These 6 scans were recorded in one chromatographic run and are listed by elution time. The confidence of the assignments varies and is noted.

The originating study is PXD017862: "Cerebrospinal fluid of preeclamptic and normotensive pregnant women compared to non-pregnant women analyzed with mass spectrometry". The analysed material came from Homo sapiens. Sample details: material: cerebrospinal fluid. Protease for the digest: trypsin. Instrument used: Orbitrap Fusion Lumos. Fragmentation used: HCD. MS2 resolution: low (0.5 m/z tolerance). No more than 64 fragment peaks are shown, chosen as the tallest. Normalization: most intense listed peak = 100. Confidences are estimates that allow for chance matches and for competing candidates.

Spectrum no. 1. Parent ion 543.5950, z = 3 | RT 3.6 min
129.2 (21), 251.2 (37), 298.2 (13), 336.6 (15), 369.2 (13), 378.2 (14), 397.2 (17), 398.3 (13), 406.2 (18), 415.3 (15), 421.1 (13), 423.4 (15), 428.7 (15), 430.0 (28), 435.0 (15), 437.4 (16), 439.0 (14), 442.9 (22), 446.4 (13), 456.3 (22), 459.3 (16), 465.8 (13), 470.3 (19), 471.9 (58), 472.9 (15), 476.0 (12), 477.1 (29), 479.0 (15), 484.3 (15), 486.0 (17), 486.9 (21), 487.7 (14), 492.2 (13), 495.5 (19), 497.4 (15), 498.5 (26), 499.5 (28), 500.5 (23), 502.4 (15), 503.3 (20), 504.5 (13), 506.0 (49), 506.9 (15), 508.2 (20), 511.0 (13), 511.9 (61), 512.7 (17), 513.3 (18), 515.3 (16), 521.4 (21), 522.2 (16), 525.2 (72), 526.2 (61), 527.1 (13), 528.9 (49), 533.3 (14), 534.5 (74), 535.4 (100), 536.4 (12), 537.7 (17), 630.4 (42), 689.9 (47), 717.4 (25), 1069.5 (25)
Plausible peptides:
1) LHATHPAGTAHQ(+0.98)AC(+57.02)R 70%
Peak assignments:
129.2 21 ?
251.2 37 b2
298.2 13 ?
336.6 15 ?
369.2 13 ?
378.2 14 ?
397.2 17 ?
398.3 13 ?
406.2 18 y3
415.3 15 ?
421.1 13 ?
423.4 15 ?
428.7 15 ?
430.0 28 ?
435.0 15 ?
437.4 16 ?
439.0 14 ?
442.9 22 ?
446.4 13 ?
456.3 22 ?
459.3 16 ?
465.8 13 ?
470.3 19 b10-H2O(2+)
471.9 58 ?
472.9 15 ?
476.0 12 ?
477.1 29 ?
479.0 15 ?
484.3 15 ?
486.0 17 ?
486.9 21 y9(2+)
487.7 14 ?
492.2 13 ?
495.5 19 ?
497.4 15 ?
498.5 26 ?
499.5 28 ?
500.5 23 ?
502.4 15 ?
503.3 20 ?
504.5 13 ?
506.0 49 y14(3+)
506.9 15 ?
508.2 20 ?
511.0 13 ?
511.9 61 ?
512.7 17 ?
513.3 18 ?
515.3 16 ?
521.4 21 ?
522.2 16 ?
525.2 72 ?
526.2 61 ?
527.1 13 ?
528.9 49 ?
533.3 14 ?
534.5 74 ?
535.4 100 y4 or y10(2+)
536.4 12 ?
537.7 17 prec-H2O(3+)
630.4 42 ?
689.9 47 y13(2+)
717.4 25 ?
1069.5 25 y10

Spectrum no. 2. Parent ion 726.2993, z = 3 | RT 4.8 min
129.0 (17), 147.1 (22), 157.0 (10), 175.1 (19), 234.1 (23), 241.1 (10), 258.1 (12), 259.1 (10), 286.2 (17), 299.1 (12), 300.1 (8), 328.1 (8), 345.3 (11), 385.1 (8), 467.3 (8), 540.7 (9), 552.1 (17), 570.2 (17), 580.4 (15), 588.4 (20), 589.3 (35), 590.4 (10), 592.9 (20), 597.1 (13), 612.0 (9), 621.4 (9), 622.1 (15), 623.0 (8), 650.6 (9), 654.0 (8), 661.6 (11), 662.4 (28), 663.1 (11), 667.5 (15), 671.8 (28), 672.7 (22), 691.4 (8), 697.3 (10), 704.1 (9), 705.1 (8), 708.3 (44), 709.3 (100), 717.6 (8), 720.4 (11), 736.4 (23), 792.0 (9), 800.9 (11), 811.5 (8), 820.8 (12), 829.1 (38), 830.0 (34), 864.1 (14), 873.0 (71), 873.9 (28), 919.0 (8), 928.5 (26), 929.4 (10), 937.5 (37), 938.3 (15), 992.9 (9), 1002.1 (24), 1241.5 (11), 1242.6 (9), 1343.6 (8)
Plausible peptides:
1) SSQ(+0.98)ESGEETGSQENHPQ(+0.98)ESK 40%
2) SSQ(+0.98)ESGEETGSQ(+0.98)ENHPQESK 20%
3) SSQ(+0.98)ESGEETGSQEN(+0.98)HPQESK 20%
4) SSQESGEETGSQENHPQ(+0.98)ESK via the M+1 peak 15%
Protein's organism: Homo sapiens
Peak assignments (best match):
129.0 17 y1-H2O
147.1 22 y1
157.0 10 b2-H2O
175.1 19 b2
234.1 23 y2
241.1 10 ?
258.1 12 ?
259.1 10 ?
286.2 17 b3-H2O
299.1 12 ?
300.1 8 ?
328.1 8 ?
345.3 11 y3-H2O
385.1 8 ?
467.3 8 ?
540.7 9 b11(2+)
552.1 17 ?
570.2 17 ?
580.4 15 ?
588.4 20 ?
589.3 35 y5
590.4 10 y5 isotope
592.9 20 y10(2+)
597.1 13 ?
612.0 9 ?
621.4 9 y11(2+)
622.1 15 ?
623.0 8 ?
650.6 9 ?
654.0 8 ?
661.6 11 ?
662.4 28 ?
663.1 11 ?
667.5 15 ?
671.8 28 y12(2+)
672.7 22 ?
691.4 8 ?
697.3 10 ?
704.1 9 ?
705.1 8 ?
708.3 44 y6-H2O
709.3 100 y6-NH3
717.6 8 ?
720.4 11 prec-H2O(3+)
736.4 23 y13(2+)
792.0 9 y14-H2O(2+)
800.9 11 y14(2+)
811.5 8 ?
820.8 12 ?
829.1 38 y15(2+)
830.0 34 ?
864.1 14 ?
873.0 71 y16(2+)
873.9 28 ?
919.0 8 ?
928.5 26 ?
929.4 10 ?
937.5 37 y17(2+)
938.3 15 ?
992.9 9 ?
1002.1 24 y18(2+)
1241.5 11 y11
1242.6 9 y11 isotope
1343.6 8 ?

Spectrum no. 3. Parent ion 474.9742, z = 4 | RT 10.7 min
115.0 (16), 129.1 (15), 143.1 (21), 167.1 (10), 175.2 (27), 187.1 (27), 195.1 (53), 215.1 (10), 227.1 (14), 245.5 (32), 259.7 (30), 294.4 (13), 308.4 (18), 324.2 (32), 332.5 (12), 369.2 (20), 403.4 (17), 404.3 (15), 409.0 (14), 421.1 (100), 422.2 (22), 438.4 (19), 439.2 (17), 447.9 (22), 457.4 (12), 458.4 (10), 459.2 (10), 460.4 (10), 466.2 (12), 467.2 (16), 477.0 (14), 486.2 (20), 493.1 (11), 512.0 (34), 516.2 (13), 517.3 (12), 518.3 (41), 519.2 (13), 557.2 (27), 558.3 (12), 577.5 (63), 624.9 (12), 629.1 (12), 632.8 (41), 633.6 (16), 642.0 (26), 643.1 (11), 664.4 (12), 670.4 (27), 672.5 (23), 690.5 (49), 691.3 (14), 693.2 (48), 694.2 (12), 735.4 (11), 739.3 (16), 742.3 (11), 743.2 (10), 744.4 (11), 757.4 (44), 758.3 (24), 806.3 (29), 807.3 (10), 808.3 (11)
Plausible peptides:
1) GHQ(+0.98)PPPEMAGHSLASSHR 98%
Bond coverage: 12 of 17
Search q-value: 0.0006
Protein's organism: Homo sapiens
Order taken from the database: G1-H2, A9-H11, S15-H17
Peak assignments:
115.0 16 ?
129.1 15 ?
143.1 21 ?
167.1 10 a2
175.2 27 y1
187.1 27 ?
195.1 53 b2
215.1 10 ?
227.1 14 ?
245.5 32 ?
259.7 30 b5(2+)
294.4 13 ?
308.4 18 b6(2+)
324.2 32 b3
332.5 12 ?
369.2 20 ?
403.4 17 ?
404.3 15 ?
409.0 14 ?
421.1 100 b4
422.2 22 b4 isotope
438.4 19 b8(2+)
439.2 17 ?
447.9 22 y8(2+) or b13(3+)
457.4 12 ?
458.4 10 ?
459.2 10 ?
460.4 10 ?
466.2 12 ?
467.2 16 ?
477.0 14 ?
486.2 20 y4
493.1 11 ?
512.0 34 y10(2+)
516.2 13 ?
517.3 12 ?
518.3 41 b5
519.2 13 b5 isotope
557.2 27 y5
558.3 12 y5 isotope
577.5 63 y11(2+)
624.9 12 ?
629.1 12 ?
632.8 41 ?
633.6 16 ?
642.0 26 y12(2+)
643.1 11 ?
664.4 12 ?
670.4 27 y6
672.5 23 ?
690.5 49 y13(2+)
691.3 14 ?
693.2 48 ?
694.2 12 ?
735.4 11 ?
739.3 16 y7-H2O or y14(2+)
742.3 11 ?
743.2 10 ?
744.4 11 b7
757.4 44 y7
758.3 24 y7 isotope
806.3 29 ?
807.3 10 ?
808.3 11 ?

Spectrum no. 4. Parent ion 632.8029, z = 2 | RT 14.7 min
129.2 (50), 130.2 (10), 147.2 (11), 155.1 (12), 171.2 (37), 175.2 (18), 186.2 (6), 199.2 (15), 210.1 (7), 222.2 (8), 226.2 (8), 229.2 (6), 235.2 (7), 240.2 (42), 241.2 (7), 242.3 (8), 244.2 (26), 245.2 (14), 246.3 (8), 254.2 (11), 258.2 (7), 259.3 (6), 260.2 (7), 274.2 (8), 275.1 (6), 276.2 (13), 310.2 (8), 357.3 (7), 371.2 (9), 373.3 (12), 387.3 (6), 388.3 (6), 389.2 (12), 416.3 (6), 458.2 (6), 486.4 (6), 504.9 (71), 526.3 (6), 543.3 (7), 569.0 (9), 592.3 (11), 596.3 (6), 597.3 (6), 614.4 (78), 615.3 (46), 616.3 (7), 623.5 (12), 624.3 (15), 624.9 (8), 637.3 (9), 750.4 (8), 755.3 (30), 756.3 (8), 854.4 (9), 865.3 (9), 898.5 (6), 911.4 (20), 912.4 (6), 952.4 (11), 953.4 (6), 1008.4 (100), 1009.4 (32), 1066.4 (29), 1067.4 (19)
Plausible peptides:
1) VVNSDISCHYK 90%
Bond coverage: 7 of 10
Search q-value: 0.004
Protein's organism: Homo sapiens
Order taken from the database: S7-H9
Peak assignments:
129.2 50 y1-H2O
130.2 10 ?
147.2 11 y1
155.1 12 ?
171.2 37 a2
175.2 18 ?
186.2 6 ?
199.2 15 b2
210.1 7 ?
222.2 8 ?
226.2 8 ?
229.2 6 ?
235.2 7 ?
240.2 42 ?
241.2 7 ?
242.3 8 ?
244.2 26 ?
245.2 14 ?
246.3 8 ?
254.2 11 ?
258.2 7 ?
259.3 6 ?
260.2 7 ?
274.2 8 ?
275.1 6 ?
276.2 13 ?
310.2 8 y2
357.3 7 ?
371.2 9 ?
373.3 12 ?
387.3 6 ?
388.3 6 ?
389.2 12 ?
416.3 6 ?
458.2 6 ?
486.4 6 ?
504.9 71 ?
526.3 6 ?
543.3 7 ?
569.0 9 ?
592.3 11 ?
596.3 6 ?
597.3 6 ?
614.4 78 ?
615.3 46 ?
616.3 7 ?
623.5 12 ?
624.3 15 ?
624.9 8 ?
637.3 9 y5
750.4 8 y6
755.3 30 ?
756.3 8 ?
854.4 9 ?
865.3 9 y7
898.5 6 ?
911.4 20 ?
912.4 6 ?
952.4 11 y8
953.4 6 y8 isotope
1008.4 100 ?
1009.4 32 ?
1066.4 29 y9
1067.4 19 y9 isotope

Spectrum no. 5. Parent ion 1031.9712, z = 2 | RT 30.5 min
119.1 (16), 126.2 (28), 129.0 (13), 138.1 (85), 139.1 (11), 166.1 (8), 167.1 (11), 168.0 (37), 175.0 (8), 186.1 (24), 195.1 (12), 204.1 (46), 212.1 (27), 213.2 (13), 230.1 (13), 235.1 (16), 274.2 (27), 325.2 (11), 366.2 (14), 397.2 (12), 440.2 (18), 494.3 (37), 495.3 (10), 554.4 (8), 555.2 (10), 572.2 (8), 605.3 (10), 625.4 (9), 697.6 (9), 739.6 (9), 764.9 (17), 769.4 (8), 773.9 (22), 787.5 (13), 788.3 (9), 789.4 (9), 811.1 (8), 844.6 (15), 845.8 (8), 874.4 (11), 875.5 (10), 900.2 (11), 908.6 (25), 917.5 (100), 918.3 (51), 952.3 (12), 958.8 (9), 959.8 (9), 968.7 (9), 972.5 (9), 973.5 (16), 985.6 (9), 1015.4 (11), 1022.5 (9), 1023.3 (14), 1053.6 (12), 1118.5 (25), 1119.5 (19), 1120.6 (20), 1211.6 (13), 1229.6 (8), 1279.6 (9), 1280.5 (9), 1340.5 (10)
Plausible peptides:
1) TQPN(+0.98)LDNC(+57.02)PFHDQ(+0.98)PHLK 60%
2) TQPNLDN(+0.98)C(+57.02)PFHDQ(+0.98)PHLK 35%
Too few site-determining ions to place the modification firmly.
Protein's organism: Homo sapiens
Peak assignments (best match):
119.1 16 ?
126.2 28 ?
129.0 13 ?
138.1 85 ?
139.1 11 ?
166.1 8 ?
167.1 11 ?
168.0 37 ?
175.0 8 ?
186.1 24 ?
195.1 12 ?
204.1 46 ?
212.1 27 b2-H2O
213.2 13 ?
230.1 13 b2
235.1 16 ?
274.2 27 ?
325.2 11 ?
366.2 14 ?
397.2 12 y3
440.2 18 ?
494.3 37 y4
495.3 10 y4 isotope
554.4 8 ?
555.2 10 b5
572.2 8 ?
605.3 10 y5-H2O
625.4 9 ?
697.6 9 y11(2+)
739.6 9 ?
764.9 17 ?
769.4 8 ?
773.9 22 ?
787.5 13 ?
788.3 9 ?
789.4 9 ?
811.1 8 ?
844.6 15 ?
845.8 8 ?
874.4 11 ?
875.5 10 ?
900.2 11 ?
908.6 25 ?
917.5 100 y15(2+)
918.3 51 ?
952.3 12 ?
958.8 9 ?
959.8 9 ?
968.7 9 ?
972.5 9 ?
973.5 16 ?
985.6 9 ?
1015.4 11 ?
1022.5 9 y8
1023.3 14 ?
1053.6 12 ?
1118.5 25 ?
1119.5 19 ?
1120.6 20 ?
1211.6 13 ?
1229.6 8 ?
1279.6 9 y10
1280.5 9 ?
1340.5 10 ?

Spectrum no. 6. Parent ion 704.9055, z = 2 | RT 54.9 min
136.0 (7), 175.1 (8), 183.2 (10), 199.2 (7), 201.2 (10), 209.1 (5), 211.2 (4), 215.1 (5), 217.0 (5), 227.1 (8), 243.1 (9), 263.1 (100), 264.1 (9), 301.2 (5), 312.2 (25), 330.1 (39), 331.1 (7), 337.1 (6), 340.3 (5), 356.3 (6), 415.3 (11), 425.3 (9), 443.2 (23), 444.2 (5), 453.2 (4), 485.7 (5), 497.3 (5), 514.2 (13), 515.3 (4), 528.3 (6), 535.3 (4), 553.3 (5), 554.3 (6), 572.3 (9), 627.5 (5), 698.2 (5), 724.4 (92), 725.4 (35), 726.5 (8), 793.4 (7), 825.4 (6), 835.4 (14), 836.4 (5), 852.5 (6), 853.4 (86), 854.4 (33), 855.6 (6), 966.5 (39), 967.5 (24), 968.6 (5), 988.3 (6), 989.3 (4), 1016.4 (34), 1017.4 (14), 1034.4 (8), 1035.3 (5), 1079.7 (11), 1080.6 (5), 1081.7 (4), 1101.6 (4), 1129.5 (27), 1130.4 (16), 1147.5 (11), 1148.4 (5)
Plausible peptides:
1) LSELIQ(+0.98)PLPLER 95%
Bond coverage: 8 of 11
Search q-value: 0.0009
Protein's organism: Homo sapiens
Order taken from the database: L1-S2, P9-E11
Peak assignments:
136.0 7 ?
175.1 8 y1
183.2 10 b2-H2O
199.2 7 ?
201.2 10 b2
209.1 5 ?
211.2 4 ?
215.1 5 ?
217.0 5 ?
227.1 8 ?
243.1 9 ?
263.1 100 ?
264.1 9 ?
301.2 5 ?
312.2 25 b3-H2O
330.1 39 b3
331.1 7 ?
337.1 6 ?
340.3 5 ?
356.3 6 ?
415.3 11 a4
425.3 9 b4-H2O
443.2 23 b4
444.2 5 b4 isotope
453.2 4 ?
485.7 5 ?
497.3 5 y4-NH3
514.2 13 y4
515.3 4 y4 isotope
528.3 6 a5
535.3 4 ?
553.3 5 ?
554.3 6 ?
572.3 9 ?
627.5 5 y5
698.2 5 ?
724.4 92 y6
725.4 35 y6 isotope
726.5 8 ?
793.4 7 ?
825.4 6 ?
835.4 14 y7-H2O
836.4 5 ?
852.5 6 ?
853.4 86 y7
854.4 33 y7 isotope
855.6 6 ?
966.5 39 y8
967.5 24 y8 isotope
968.6 5 ?
988.3 6 ?
989.3 4 ?
1016.4 34 ?
1017.4 14 ?
1034.4 8 ?
1035.3 5 ?
1079.7 11 y9
1080.6 5 y9 isotope
1081.7 4 ?
1101.6 4 ?
1129.5 27 ?
1130.4 16 ?
1147.5 11 ?
1148.4 5 ?